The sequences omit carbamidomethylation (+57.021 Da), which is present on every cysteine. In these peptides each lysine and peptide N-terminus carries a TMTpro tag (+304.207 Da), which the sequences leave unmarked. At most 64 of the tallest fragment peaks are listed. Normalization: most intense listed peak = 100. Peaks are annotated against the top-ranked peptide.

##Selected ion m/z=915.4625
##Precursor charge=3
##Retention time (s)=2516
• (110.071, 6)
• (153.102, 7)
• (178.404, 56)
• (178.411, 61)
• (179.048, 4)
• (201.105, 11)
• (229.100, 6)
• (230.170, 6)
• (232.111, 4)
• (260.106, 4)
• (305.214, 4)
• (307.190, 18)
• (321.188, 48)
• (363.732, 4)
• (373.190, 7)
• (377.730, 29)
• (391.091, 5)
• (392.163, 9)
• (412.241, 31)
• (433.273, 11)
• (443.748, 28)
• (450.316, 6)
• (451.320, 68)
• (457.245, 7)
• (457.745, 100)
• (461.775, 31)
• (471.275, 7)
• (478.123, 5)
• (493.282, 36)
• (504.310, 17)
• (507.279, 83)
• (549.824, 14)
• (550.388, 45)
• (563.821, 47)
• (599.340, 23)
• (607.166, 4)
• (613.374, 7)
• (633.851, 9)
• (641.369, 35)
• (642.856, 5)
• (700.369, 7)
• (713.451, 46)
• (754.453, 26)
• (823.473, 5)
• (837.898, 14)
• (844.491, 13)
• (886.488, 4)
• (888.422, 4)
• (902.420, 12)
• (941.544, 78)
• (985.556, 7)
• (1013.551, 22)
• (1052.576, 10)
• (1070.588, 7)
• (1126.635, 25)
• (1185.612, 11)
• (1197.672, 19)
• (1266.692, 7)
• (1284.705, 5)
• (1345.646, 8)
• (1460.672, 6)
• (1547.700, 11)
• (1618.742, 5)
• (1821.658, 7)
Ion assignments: [(451.320, "y1"), (550.388, "y2"), (713.451, "y3"), (844.491, "y4"), (941.544, "y5"), (471.275, "y5^2+"), (1070.588, "y6"), (1185.612, "y7"), (1345.646, "y8"), (1460.672, "y9"), (1547.700, "y10"), (1618.742, "y11"), (433.273, "b1"), (504.310, "b2"), (641.369, "b3"), (321.188, "b3^2+"), (754.453, "b4"), (377.730, "b4^2+"), (457.745, "b5^2+"), (1013.551, "b6"), (507.279, "b6^2+"), (1126.635, "b7"), (563.821, "b7^2+"), (1197.672, "b8"), (599.340, "b8^2+"), (1284.705, "b9"), (642.856, "b9^2+"), (700.369, "b10^2+"), (837.898, "b12^2+"), (902.420, "b13^2+"), (1052.576, "y6-H2O"), (1266.692, "b9-H2O"), (633.851, "b9-H2O^2+"), (613.374, "a3"), (985.556, "a6"), (201.105, "int. PM-CO"), (229.100, "int. PM"), (232.111, "int. CV-CO"), (260.106, "int. CV"), (373.190, "int. LCV"), (391.091, "int. N(deam)CD"), (392.163, "int. PMY"), (478.123, "int. SN(deam)CD"), (110.071, "imm. H"), (305.214, "whole tag")]
Best hit: QAHLCVLASN(deam)CDEPMYVK (confident, 99%)
Modified residues: deamidation on N10
Monoisotopic mass: 2743.3629 Da
Intensity explained: 74%
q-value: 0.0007
From protein: Small ribosomal subunit protein eS12 (RPS12, P25398)
Organism: Homo sapiens
Precursor neutral mass: 2743.366 Da
Residues the ladder does not order: none

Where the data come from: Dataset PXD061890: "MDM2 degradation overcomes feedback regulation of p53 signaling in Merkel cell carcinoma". organism=Homo sapiens. Proteins were subjected to digestion with trypsin. Tandem mass spectra were obtained on Orbitrap Fusion Lumos by means of HCD fragmentation.